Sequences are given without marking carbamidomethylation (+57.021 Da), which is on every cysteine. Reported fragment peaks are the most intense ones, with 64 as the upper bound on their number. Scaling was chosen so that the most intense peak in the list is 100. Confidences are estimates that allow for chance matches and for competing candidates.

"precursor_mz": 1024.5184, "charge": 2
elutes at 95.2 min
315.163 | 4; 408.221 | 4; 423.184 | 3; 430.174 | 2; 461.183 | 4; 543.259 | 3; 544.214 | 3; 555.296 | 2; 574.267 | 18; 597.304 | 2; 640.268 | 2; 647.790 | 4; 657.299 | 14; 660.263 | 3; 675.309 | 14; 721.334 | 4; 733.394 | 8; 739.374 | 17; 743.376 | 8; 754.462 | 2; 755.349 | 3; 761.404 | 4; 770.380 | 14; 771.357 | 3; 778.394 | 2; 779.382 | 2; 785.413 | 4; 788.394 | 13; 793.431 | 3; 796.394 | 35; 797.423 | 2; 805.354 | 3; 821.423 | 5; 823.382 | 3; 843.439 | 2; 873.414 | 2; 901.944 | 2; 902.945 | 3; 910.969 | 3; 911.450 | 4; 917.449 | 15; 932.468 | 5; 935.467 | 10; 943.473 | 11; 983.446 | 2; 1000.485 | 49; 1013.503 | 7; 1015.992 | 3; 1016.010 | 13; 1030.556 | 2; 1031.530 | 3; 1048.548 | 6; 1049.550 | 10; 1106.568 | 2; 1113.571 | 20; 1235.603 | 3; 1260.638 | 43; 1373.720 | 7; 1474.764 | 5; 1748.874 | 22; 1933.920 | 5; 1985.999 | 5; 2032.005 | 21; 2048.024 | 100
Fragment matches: {"y(3)": 408.221, "y(4)": 555.296, "y(6)": 739.374, "y(7)": 796.394, "y(8)": 943.473, "y(9)": 1000.485, "y(10)": 1113.571, "y(11)": 1260.638, "y(12)": 1373.720, "y(13)": 1474.764, "y(16)++": 910.969, "b(3)": 315.163, "b(5)": 574.267, "b(6)": 675.309, "b(7)": 788.394, "b(8)": 935.467, "b(9)": 1048.548, "y(7)-H2O": 778.394, "y(7)-NH3": 779.382, "y(9)-NH3": 983.446, "y(16)-H2O++": 901.944, "b(6)-H2O": 657.299, "b(7)-H2O": 770.380, "b(7)-NH3": 771.357, "b(8)-H2O": 917.449, "b(9)-NH3": 1031.530, "b(11)-NH3": 1235.603, "precursor-NH3++": 1016.010, "precursor": 2048.024, "NSMQ internal": 461.183}
Interpretation: INSMQTIFLGFGPSFNFK
Conf.: confident, 99%
Mods: none | Molecular formula: C97H142N22O25S | Precursor mass error: -0.7 ppm | Cleavages seen: 12 of 17 | Measured neutral mass: 2047.022 Da

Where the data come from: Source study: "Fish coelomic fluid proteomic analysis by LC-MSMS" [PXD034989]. Proteins were cut into peptides with trypsin. MS instrument: timsTOF Pro.